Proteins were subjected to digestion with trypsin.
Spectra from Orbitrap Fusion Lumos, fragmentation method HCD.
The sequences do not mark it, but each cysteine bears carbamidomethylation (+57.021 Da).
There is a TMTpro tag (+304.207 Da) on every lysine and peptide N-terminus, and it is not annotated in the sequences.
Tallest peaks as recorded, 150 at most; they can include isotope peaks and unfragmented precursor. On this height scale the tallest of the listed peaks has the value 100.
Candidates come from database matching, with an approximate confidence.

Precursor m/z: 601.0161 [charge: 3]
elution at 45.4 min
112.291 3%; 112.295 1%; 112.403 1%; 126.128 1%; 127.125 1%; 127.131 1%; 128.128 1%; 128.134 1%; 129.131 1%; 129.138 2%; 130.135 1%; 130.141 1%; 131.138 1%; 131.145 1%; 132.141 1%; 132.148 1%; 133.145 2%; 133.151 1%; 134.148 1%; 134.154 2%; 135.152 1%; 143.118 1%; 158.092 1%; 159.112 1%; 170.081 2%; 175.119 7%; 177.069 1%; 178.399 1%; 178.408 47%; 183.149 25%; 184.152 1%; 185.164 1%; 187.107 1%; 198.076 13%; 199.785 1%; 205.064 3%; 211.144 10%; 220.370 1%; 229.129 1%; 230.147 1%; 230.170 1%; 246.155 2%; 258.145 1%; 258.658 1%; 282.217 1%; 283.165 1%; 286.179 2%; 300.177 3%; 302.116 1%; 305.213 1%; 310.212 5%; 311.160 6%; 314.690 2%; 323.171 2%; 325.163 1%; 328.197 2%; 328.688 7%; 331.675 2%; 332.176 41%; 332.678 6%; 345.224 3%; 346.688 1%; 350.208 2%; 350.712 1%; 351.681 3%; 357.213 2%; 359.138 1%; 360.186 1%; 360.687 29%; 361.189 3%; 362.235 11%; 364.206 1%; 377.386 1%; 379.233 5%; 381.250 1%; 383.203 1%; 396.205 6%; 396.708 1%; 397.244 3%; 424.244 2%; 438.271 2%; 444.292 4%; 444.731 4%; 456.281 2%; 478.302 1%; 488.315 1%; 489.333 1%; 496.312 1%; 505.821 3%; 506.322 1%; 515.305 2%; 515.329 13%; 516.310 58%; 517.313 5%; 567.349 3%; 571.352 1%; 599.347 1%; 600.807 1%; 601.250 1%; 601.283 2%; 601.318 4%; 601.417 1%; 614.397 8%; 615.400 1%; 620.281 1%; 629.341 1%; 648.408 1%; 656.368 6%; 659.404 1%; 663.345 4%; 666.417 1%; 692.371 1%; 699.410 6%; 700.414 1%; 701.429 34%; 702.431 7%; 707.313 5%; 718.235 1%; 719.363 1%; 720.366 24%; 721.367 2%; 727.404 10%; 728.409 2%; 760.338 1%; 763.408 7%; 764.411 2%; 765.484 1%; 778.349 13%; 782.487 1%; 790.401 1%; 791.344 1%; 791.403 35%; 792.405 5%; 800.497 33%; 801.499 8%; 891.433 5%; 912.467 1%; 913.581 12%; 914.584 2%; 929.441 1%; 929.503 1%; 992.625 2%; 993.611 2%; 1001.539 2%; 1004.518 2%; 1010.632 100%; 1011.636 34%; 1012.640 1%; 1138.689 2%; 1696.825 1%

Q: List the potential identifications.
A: GPGM(ox)GAPLVSVAVVAR
Confidence: 99%
Competing matches: -

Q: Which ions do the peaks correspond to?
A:
ion	m/z
y1	175.12
y2	246.16
y3	345.22
y4	444.29
y5	515.33
y6	614.40
y7	701.43
y8	800.50
y9	913.58
y10	1010.63
y10²⁺	505.82
y12	1138.69
b1	362.24
b3	516.31
b4	663.35
b5	720.37
b6	791.40
b8	1001.54
y1-NH3	158.09
y2-NH3	229.13
y3-NH3	328.20
y8-H2O	782.49
y10-H2O	992.63
y10-NH3	993.61
b4-CH4SO	599.35
b5-CH4SO	656.37
b6-CH4SO	727.40
a3	488.32
a5	692.37
a6	763.41
VS-CO internal	159.11
GM(ox)-CO internal	177.07
PL-CO internal	183.15
VS internal	187.11
GM(ox) internal	205.06
PL internal	211.14
SVA internal	258.15
PGM(ox) internal	302.12
PLV internal	310.21
VSVA internal	357.21
PGM(ox)G internal	359.14
APLV internal	381.25
PLVS internal	397.24
PLVSV internal	496.31
PLVSVA internal	567.35
cleaved tag	305.21
reporter	126.13
reporter	127.13
reporter	127.13
reporter	128.13
reporter	128.13
reporter	129.13
reporter	129.14
reporter	130.14
reporter	130.14
reporter	131.14
reporter	131.15
reporter	132.14
reporter	132.15
reporter	133.15
reporter	133.15
reporter	134.15
reporter	134.15
reporter	135.15
PL-CO internal M+1	184.15
y10²⁺ M+1	506.32
b3 M+1	517.31
y6 M+1	615.40
y7 M+1	702.43
b5 M+1	721.37
b6-CH4SO M+1	728.41
a6 M+1	764.41
b6 M+1	792.41
y8 M+1	801.50
y9 M+1	914.58
y10 M+1	1011.64
y10 M+2	1012.64

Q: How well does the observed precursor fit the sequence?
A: m/z (calc) = 601.0157; error = +0.7 ppm.

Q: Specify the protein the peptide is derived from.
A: tRNA N6-adenosine threonylcarbamoyltransferase (OSGEP, Q9NPF4), residues 79 to 94.

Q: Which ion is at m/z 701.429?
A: m/z 701.429 is due to y7, that is, the last 7 residues (SVAVVAR), charge 1+.

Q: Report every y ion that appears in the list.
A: y1, y2, y3, y4, y5, y6, y7, y8, y9, y10 and y12.